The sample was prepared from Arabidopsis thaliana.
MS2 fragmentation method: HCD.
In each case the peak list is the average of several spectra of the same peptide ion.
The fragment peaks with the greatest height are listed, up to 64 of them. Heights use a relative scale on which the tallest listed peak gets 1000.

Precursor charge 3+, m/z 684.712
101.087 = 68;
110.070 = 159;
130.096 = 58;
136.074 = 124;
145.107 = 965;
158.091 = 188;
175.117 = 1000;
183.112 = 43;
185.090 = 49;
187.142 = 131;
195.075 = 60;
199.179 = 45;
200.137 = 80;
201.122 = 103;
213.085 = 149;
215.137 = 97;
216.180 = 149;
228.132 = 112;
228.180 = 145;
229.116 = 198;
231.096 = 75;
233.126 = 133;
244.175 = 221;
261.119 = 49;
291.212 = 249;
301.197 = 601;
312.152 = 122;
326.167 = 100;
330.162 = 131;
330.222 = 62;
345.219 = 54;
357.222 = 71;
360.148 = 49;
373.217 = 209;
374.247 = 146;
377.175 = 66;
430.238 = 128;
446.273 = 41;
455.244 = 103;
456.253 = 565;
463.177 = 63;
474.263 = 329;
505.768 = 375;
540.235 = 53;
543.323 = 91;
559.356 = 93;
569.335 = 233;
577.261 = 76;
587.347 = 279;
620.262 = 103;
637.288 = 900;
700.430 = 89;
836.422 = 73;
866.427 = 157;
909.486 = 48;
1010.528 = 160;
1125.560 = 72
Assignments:
ion	m/z
y1+ +R	175.117
y3+ +SD	377.175
y4+ +Y	540.235
y5+ +P	637.288
y6+ +K(itraq4)	909.486
y6++	455.244
y7+ +T	1010.528
y7++	505.768
y8+ +D	1125.560
b1+ +(itraq4)-V	244.175
b2+ +E	373.217
b3+ +T	474.263
b4+ +L	587.347
b5+ +L	700.430
y1-NH3+	158.091
y3-NH3+	360.148
y5-NH3+	620.262
b3-H2O+	456.253
b4-H2O+	569.335
a1+	216.180
a2+	345.219
a3+	446.273
a4+	559.356
int TL-CO	187.142
int LN-CO	200.137
int LD-CO	201.122
int ET-H2O	213.085
int TL	215.137
int LN	228.132
int LD	229.116
int ET	231.096
int PY-CO	233.126
int PY	261.119
int LDT-H2O	312.152
int LDT	330.162
int TK(itraq4)	374.247
int PYSD	463.177
Imm-Y	136.074
cleaved tag	145.107
Possible identities:
* (itraq4)-VETLLNLDTK(itraq4)PYSDR, probability 99%
PTMs: an iTRAQ 4-plex tag on the N-terminus and an iTRAQ 4-plex tag on K10; Chemical formula: C85[13C]6H150N22[15N]2O29; Calculated mass: 2051.1143 Da; Explained intensity: 78%; Source protein: Glutamine synthetase, chloroplastic/mitochondrial (GLN2, Q43127); Location: 62-76